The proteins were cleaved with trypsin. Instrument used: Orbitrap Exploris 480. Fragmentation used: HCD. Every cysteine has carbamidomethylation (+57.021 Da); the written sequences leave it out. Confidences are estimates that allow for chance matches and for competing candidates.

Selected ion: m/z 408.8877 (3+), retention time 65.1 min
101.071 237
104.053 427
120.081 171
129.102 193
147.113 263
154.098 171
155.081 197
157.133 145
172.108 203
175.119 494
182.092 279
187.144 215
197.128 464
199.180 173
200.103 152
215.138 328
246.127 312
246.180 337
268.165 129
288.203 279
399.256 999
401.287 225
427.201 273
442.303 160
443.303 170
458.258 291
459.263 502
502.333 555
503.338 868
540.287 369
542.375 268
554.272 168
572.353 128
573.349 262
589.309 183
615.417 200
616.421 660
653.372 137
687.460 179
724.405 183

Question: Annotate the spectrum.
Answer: 175.119 is y1 | 427.201 is y3 | 540.287 is y4 | 653.372 is y5 | 724.405 is y6 | 554.272 is b5-H2O | 101.071 is a1 | 104.053 is imm. M

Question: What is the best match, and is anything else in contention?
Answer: QLMQAILHDR, near certain, 99%

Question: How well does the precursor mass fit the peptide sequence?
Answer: Calculation gives m/z 408.8888, hence an error of -2.6 ppm.

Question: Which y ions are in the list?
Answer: y1, y3, y4, y5 and y6.

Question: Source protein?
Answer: Glutathione-independent formaldehyde dehydrogenase (fdhA, Q1M7D6, Rhizobium johnstonii), residues 343 to 352 (shared; other genes: 8).

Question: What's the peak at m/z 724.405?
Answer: m/z 724.405 represents y6, namely the last 6 residues (AILHDR), charge 1+.